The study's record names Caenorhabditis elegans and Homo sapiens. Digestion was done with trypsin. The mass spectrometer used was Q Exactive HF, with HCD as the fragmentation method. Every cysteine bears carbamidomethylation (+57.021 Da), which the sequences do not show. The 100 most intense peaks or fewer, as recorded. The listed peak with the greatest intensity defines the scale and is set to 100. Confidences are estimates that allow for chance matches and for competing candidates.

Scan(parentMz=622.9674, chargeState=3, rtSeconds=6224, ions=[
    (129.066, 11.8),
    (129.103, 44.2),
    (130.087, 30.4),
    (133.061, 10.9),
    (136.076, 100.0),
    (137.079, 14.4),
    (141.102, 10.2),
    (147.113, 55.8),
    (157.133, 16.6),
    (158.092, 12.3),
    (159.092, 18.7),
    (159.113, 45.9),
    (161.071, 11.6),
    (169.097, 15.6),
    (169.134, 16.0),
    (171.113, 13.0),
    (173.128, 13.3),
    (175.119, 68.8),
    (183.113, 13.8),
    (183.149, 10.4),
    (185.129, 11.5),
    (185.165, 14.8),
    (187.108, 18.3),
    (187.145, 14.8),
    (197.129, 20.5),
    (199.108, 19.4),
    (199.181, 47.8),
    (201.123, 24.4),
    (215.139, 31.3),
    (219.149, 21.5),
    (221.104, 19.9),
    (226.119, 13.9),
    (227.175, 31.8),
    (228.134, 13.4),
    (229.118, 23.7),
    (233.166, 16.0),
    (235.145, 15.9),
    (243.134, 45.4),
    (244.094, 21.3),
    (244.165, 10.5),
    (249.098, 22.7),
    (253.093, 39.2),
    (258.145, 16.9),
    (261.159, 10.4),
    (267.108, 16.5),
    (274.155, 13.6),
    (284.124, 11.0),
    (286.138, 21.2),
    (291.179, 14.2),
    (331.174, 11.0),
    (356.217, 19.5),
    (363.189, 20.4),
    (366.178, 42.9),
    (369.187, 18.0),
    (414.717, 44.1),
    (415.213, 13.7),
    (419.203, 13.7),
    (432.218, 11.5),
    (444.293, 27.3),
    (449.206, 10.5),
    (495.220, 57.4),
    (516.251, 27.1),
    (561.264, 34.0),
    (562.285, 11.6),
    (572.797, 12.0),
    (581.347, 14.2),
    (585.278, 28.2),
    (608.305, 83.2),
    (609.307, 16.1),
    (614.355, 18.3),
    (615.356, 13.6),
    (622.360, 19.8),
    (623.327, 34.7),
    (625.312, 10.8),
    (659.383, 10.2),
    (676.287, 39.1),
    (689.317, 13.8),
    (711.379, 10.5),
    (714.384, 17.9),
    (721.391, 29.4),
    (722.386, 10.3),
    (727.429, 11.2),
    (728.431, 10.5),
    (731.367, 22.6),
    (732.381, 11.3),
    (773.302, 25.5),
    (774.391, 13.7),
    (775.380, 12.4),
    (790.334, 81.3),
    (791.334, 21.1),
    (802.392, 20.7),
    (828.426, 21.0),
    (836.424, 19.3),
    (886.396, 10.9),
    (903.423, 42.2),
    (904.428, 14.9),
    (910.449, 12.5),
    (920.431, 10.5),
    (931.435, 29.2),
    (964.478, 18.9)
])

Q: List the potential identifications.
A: DHLELIDQLNDEQER (99%)

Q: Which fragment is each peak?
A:
158.092: y1-NH3
175.119: y1
253.093: b2
356.217: internal-LEL
366.178: b3
432.218: y3
495.220: b4
561.264: y4
608.305: b5
609.307: b5 M+1
676.287: y5
721.391: b6
773.302: y6-NH3
790.334: y6
791.334: y6 M+1
836.424: b7
886.396: y7-NH3
903.423: y7
904.428: y7 M+1
964.478: b8

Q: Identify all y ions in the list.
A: y1, y3, y4, y5, y6 and y7.